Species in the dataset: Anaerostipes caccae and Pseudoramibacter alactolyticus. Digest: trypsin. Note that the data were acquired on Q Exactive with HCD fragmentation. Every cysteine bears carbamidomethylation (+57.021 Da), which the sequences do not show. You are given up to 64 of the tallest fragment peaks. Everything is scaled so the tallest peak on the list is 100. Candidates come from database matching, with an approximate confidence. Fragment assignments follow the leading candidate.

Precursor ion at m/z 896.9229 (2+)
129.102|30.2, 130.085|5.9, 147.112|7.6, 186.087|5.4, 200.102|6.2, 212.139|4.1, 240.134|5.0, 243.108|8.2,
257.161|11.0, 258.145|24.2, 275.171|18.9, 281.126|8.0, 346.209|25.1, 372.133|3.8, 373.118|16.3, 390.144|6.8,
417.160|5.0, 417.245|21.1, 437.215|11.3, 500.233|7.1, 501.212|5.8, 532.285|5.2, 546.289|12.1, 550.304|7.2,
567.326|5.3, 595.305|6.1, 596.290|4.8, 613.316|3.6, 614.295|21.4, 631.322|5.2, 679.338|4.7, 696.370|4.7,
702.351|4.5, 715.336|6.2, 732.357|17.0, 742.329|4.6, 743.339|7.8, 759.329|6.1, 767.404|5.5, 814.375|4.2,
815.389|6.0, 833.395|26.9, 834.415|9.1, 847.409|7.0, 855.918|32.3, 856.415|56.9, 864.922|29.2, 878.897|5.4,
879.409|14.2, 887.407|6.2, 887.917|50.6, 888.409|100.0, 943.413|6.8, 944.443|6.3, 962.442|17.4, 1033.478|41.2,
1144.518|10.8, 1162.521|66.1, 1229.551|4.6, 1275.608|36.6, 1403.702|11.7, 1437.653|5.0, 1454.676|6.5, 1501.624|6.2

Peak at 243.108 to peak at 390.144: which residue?
Gap 147.036: methionine (M) with oxidation, residue mass 147.035.

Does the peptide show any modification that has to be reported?
Yes. Reportable: oxidation on M4.

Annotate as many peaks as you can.
- y1, 147.112
- y2, 275.171
- y3, 346.209
- y4, 417.245
- y5, 546.289
- y7, 732.357
- y8, 833.395
- y9, 962.442
- y10, 1033.478
- y11, 1162.521
- y12, 1275.608
- y13, 1403.702
- y13 2+, 702.351
- b2, 186.087
- b3, 243.108
- b4, 390.144
- b6, 631.322
- y1-H2O, 129.102
- y1-NH3, 130.085
- y2-H2O, 257.161
- y2-NH3, 258.145
- y8-H2O, 815.389
- y11-H2O, 1144.518
- b4-H2O, 372.133
- b4-NH3, 373.118
- b5-H2O, 500.233
- b5-NH3, 501.212
- b6-CH4SO, 567.326
- b6-H2O, 613.316
- b6-NH3, 614.295
- b7-CH4SO, 696.370
- b7-NH3, 743.339
- b8-CH4SO, 767.404
- b8-NH3, 814.375
- b9-NH3, 943.413
- b12-H2O, 1229.551
- b15-CH4SO, 1454.676
- precursor-CH4SO 2+, 864.922
- precursor-H2O 2+, 887.917
- precursor-NH3 2+, 888.409
- int(AQ), 200.102
- int(ETGE), 417.160

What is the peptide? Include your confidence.
QGGM[Oxidation]KIEAETGEEAAQK
ID confidence: 99%

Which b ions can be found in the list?
b2, b3, b4 and b6.

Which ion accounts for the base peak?
m/z 888.409 corresponds to precursor-NH3 2+, i.e. the whole peptide after loss of ammonia.